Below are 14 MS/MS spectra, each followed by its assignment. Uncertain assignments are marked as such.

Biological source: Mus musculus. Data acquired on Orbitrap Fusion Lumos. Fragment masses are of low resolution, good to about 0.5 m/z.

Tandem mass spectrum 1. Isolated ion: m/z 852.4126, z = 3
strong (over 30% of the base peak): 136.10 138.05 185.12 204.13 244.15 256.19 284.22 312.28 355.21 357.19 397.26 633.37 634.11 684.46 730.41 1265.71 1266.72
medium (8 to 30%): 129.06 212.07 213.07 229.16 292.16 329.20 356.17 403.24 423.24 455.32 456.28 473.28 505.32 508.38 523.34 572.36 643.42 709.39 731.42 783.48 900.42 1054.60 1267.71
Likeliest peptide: unknown

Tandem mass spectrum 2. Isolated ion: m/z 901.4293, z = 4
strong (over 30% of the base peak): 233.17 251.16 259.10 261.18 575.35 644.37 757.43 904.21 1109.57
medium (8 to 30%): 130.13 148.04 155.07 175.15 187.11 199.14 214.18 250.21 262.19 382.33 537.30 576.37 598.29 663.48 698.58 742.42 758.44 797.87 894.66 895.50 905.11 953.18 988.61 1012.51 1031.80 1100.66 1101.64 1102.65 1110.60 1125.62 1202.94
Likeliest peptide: no confident match

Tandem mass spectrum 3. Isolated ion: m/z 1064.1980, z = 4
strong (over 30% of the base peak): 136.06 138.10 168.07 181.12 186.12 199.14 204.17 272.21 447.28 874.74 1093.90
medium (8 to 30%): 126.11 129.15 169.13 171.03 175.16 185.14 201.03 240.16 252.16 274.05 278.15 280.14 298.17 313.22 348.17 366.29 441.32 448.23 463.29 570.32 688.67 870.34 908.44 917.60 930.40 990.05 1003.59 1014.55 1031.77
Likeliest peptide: unidentified

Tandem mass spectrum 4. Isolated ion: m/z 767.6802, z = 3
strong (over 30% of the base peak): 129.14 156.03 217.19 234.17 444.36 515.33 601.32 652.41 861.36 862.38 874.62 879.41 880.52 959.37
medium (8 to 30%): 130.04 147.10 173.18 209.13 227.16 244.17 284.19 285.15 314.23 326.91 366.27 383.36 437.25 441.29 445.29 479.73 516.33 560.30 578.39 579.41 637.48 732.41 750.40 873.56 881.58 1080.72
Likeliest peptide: ES(ph)PAHDMEPFSIDLHAPLSK
Certainty: 0.55
Alternative assignments: ESPAHDMEPFS(ph)IDLHAPLSK, probability 0.45
The fragments leave the site open.
Peak assignments (first sequence): y4 = 444.36; y2 = 234.17; y8 = 880.52; y5 = 515.33; y6 = 652.41; b8-H3PO4 = 879.41; b8-H2O = 959.37; y1-H2O = 129.14; y8 isotope = 881.58; y1 = 147.10; y4 isotope = 445.29; y6^2+ = 326.91; y10 = 1080.72; y5 isotope = 516.33; y7^2+ = 383.36; b7-H3PO4 = 750.40

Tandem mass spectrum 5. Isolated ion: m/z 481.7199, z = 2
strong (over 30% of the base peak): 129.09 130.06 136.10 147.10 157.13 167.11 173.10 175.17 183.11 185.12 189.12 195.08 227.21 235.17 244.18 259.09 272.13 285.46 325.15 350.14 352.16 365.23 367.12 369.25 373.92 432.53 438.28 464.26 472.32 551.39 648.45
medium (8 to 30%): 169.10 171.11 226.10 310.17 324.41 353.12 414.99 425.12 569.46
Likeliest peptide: DTPS(ph)PLPR
Certainty: 0.65
Alternative assignments: DT(ph)PSPLPR, probability 0.15; other, probability 0.20
The fragments leave the site open.
Peak assignments (first sequence): y1 = 175.17; y6-H3PO4 = 648.45; precursor-H3PO4^2+ = 432.53; y6^2+ = 373.92; y2 = 272.13; a2 = 189.12; y5-H3PO4 = 551.39; y1-H2O = 157.13

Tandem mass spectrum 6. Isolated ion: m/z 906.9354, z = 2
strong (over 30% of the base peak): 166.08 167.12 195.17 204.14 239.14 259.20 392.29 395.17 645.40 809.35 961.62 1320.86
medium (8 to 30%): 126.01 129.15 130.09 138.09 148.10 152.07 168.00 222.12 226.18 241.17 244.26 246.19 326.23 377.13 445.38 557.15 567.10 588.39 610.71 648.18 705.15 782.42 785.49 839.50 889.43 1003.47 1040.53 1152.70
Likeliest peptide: THSS(ph)PALSLGHGPVTGSK
Certainty: 0.95
Peak assignments: b2 = 239.14; y7 = 645.40; y4 = 392.29; b4-H3PO4 = 395.17; y14 = 1320.86; y6 = 588.39; y1-H2O = 129.15; y9 = 839.50; y8 = 782.42; b2-NH3 = 222.12; y12 = 1152.70; a10 = 1003.47; b3 = 326.23

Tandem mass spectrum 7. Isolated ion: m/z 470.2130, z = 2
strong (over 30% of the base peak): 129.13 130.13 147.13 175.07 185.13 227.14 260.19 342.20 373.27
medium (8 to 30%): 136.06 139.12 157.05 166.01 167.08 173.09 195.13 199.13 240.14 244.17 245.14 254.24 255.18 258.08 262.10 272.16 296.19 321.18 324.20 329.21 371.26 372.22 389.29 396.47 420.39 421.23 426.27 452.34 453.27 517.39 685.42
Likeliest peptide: SPS(ph)AQELK
Certainty: 0.60
Alternative assignments: S(ph)PSAQELK, probability 0.35
The fragments leave the site open.
Peak assignments (first sequence): y1-H2O = 129.13; y1 = 147.13; b2 = 185.13; y2 = 260.19; a3 = 324.20; b2-H2O = 167.08; precursor-H3PO4^2+ = 421.23; b3-H3PO4 = 254.24; a2 = 157.05; y4 = 517.39; y3 = 389.29; y3-H2O = 371.26

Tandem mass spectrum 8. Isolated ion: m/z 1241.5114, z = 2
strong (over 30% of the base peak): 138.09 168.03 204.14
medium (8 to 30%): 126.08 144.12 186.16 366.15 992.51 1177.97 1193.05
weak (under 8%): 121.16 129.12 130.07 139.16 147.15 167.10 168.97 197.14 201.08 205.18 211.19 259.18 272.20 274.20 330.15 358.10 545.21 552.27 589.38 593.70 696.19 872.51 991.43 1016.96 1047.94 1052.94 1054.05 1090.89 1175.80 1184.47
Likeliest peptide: no peptide assigned

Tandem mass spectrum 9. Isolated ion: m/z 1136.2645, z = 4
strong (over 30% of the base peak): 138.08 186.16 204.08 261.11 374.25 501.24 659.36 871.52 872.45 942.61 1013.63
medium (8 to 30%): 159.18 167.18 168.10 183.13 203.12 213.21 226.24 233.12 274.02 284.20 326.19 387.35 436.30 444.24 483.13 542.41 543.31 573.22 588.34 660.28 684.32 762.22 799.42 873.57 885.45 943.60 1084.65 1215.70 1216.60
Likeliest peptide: unassigned

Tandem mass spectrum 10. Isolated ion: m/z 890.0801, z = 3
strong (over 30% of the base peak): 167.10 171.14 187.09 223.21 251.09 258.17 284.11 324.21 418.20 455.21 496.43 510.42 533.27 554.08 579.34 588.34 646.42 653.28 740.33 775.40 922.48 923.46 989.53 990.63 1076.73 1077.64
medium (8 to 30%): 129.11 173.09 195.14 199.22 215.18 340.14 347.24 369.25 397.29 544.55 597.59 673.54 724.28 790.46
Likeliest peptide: VVSHDDSLS(ph)PSSSTLSTLELDAAEK
Certainty: 0.40
Alternative assignments: VVSHDDSLSPSS(ph)STLSTLELDAAEK, probability 0.15; VVSHDDSLSPS(ph)SSTLSTLELDAAEK, probability 0.10; VVSHDDSLSPSSS(ph)TLSTLELDAAEK, probability 0.10; other, probability 0.25
The fragments leave the site open.
Peak assignments (first sequence): b9-H3PO4 = 922.48; y4 = 418.20; a2 = 171.14; y7 = 775.40; b9-H3PO4 isotope = 923.46; y6 or b12^2+ = 646.42; y9 = 989.53; a3 = 258.17; y5 = 533.27; b10-H3PO4^2+ = 510.42; b7 or b14^2+ = 740.33; b6 = 653.28; b12-H3PO4^2+ = 597.59; b2 = 199.22; y3 = 347.24; y14-NH3^2+ or y14-H2O^2+ = 724.28; y1-H2O = 129.11

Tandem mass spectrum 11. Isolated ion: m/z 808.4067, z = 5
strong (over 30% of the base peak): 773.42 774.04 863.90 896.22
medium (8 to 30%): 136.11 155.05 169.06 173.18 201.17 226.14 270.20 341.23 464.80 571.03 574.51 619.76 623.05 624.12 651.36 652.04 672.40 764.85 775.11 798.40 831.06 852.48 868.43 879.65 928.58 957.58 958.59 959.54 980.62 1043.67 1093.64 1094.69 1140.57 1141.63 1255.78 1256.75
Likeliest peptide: unidentified

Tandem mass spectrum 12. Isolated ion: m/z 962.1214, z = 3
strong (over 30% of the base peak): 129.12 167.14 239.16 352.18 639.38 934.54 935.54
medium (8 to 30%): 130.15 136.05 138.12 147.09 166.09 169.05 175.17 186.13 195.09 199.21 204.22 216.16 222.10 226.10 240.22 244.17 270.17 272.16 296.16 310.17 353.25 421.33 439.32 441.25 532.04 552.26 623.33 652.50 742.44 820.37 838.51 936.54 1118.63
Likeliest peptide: no confident match

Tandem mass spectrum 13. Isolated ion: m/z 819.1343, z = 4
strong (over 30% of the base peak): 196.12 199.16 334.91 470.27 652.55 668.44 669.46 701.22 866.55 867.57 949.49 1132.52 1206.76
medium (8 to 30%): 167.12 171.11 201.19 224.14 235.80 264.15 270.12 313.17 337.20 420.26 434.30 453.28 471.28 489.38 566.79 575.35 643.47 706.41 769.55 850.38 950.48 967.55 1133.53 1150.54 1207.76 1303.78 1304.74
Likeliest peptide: none found

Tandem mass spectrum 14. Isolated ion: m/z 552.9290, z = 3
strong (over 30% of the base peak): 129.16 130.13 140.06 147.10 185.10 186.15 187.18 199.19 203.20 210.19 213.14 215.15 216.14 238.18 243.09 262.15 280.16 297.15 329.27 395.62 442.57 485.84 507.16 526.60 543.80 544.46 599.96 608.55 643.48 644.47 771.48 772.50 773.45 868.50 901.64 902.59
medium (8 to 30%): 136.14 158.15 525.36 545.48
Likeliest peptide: ETLEGQEEVSKLS(ph)K
Certainty: 0.55
Alternative assignments: ETLEGQEEVS(ph)KLSK, probability 0.45
The fragments leave the site open.
Peak assignments (first sequence): y1-H2O = 129.16; y1 = 147.10; y2-H3PO4 = 216.14; y3-H3PO4 = 329.27; y6-H3PO4 = 643.48; a2 = 203.20